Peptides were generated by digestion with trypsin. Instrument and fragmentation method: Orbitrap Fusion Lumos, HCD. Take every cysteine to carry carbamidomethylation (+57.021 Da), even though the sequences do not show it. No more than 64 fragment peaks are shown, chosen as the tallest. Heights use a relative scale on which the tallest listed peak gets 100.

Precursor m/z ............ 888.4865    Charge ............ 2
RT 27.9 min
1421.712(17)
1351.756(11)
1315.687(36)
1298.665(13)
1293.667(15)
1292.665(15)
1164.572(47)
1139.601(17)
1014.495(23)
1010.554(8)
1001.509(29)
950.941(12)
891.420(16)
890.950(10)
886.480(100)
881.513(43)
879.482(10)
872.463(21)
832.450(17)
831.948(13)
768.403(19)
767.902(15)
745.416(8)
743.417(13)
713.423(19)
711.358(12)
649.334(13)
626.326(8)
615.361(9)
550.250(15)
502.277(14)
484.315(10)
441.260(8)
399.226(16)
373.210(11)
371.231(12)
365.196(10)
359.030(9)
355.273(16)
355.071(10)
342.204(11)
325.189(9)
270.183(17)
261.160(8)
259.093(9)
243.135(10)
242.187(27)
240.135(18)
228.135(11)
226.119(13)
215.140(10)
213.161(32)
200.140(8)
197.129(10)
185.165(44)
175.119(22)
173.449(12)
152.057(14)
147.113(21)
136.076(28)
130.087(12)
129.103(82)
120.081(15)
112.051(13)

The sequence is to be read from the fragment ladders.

Precursor m/z = 888.4865, charge = 2+, neutral mass = 1774.958 Da.

y series read C-terminus first; origin at water plus a proton (19.018):
y1 175.119: +156.101 = R
y ion 502.277: +327.158 = an unresolved gap
y ion 615.361: +113.084 = L/I
y ion 743.417: +128.056 = Q
y ion 872.463: +129.046 = E
y ion 1001.509: +129.046 = E
y ion 1164.572: +163.063 = Y
y ion 1292.665: +128.093 = K
y ion 1421.712: +129.047 = E
Last y ion to MH+: 354.25 = an unresolved gap

b-ion series, N-terminus onward, starting at 1.007 (a proton):
b2 242.187: +241.180 = a mass that would fit K + L/I
b3 355.273: +113.086 = L/I
b4 484.315: +129.042 = E

That gives [gap 241.180]LEKYEEQL[gap 327.158]R; these steps do not settle the rest. I and L are not distinguished.

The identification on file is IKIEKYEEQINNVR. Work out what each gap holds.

IK weighs 241.179, for the gap of 241.180.
NNV weighs 327.154, for the gap of 327.158.
Calculated mass 1774.958 Da; observed 1774.958 Da.

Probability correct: 0.99
Identified fragments: Imm-Y 136.08, y1 175.12, b2 242.19, b3 355.27, internal KIE 371.23, b4 484.32, y4 502.28, internal EKYE 550.25, y5 615.36, y11^2 711.36, y6 743.42, y12^2 767.90, y12^2 isotope 768.40, y13^2 831.95, y13^2 isotope 832.45, y7 872.46, precursor-H2O^2 879.48, y8 1001.51, y9 1164.57, y10 1292.67, y10 isotope 1293.67, y11 1421.71